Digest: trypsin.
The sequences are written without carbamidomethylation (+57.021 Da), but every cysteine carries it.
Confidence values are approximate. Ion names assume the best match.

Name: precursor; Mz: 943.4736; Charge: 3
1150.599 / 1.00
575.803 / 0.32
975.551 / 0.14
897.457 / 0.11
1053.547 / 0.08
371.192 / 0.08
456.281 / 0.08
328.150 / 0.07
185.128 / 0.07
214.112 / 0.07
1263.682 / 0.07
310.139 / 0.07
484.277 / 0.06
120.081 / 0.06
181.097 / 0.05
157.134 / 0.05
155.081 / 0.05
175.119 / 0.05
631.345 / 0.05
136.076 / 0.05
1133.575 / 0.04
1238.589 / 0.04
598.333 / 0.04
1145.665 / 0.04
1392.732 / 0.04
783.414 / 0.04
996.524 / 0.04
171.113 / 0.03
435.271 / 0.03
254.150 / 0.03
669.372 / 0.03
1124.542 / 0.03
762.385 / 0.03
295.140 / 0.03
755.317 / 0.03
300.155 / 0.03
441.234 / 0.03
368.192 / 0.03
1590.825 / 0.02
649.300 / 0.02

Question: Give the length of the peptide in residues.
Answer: It contains 25 residues.

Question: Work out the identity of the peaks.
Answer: {"175.119": "y1 +R", "435.271": "y3 +FL", "598.333": "y4 +Y", "669.372": "y5 +A", "783.414": "y6 +N", "897.457": "y7 +N", "996.524": "y8 +V", "1053.547": "y9 +G", "1150.599": "y10 +P", "575.803": "y10++", "1263.682": "y11 +I", "1392.732": "y12 +E", "1590.825": "y14 +PT", "185.128": "b2 +AL", "371.192": "b4 +EG", "484.277": "b5 +I", "631.345": "b6 +F", "762.385": "b7 +M", "1124.542": "b10 +SFQ", "1238.589": "b11 +N", "1133.575": "y10-NH3", "157.134": "a2", "456.281": "a5", "155.081": "internal-PG", "171.113": "internal-GI", "254.150": "internal-PGV", "300.155": "internal-LEG", "310.139": "internal-PTE-H2O", "328.150": "internal-PTE", "368.192": "internal-PGVN", "441.234": "internal-PTEI", "120.081": "F immonium", "136.076": "Y immonium"}

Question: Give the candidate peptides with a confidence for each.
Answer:
1. ALEGIFMSFQNPTEIPGVNNAYFLR 0.99

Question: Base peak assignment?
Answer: That peak, m/z 1150.599, is y10: the last 10 residues (PGVNNAYFLR), charge 1+.